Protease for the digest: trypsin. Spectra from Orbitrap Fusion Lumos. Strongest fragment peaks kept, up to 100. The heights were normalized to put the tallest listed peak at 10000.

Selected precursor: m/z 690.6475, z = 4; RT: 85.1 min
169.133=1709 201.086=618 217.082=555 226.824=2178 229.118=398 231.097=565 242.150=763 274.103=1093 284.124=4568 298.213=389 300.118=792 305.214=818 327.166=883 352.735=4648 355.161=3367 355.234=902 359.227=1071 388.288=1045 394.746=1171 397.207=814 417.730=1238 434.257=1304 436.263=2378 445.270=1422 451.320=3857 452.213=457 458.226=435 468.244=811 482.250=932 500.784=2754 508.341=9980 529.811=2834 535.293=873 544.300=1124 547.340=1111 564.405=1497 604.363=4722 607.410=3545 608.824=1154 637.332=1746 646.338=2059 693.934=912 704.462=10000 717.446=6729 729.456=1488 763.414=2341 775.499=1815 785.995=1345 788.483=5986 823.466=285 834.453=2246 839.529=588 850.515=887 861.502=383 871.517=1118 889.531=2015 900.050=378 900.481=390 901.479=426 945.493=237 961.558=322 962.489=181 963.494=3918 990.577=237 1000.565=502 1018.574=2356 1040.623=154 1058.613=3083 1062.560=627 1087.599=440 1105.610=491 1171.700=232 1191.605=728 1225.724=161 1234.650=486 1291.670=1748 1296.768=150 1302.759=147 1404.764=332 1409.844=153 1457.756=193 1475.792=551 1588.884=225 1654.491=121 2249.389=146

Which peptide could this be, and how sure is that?
[+304.2071]-ELGLATESEGIAILPADAPVGK[+304.2071]
Posterior probability: 0.99

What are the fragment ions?
704.46 y4
508.34 y2
717.45 b4
788.48 b5
604.36 b3
352.74 y4^2+
284.12 internal-PAD
451.32 y1
607.41 y3
355.16 internal-PADA
1058.61 y8
529.81 y8^2+
1018.57 b7
889.53 b6
775.50 y5
1291.67 b10
434.26 b1
547.34 b2
274.10 internal-SEG
355.23 internal-LGLA
305.21 cleaved tag
397.21 internal-LPAD
242.15 internal-GLA
231.10 internal-TE
217.08 internal-ES
1475.79 b12
1000.57 b7-H2O
1105.61 b8
1234.65 b9
452.21 internal-PADAP
1087.60 b8-H2O
298.21 internal-IAI
1404.76 b11
961.56 y7
990.58 a7
1171.70 y9
1588.88 b13

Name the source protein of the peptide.
Phenylalanine--tRNA ligase beta subunit (pheT, Q6MMJ1), residues 127 to 148.

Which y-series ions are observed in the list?
y1, y2, y3, y4, y5, y7, y8 and y9.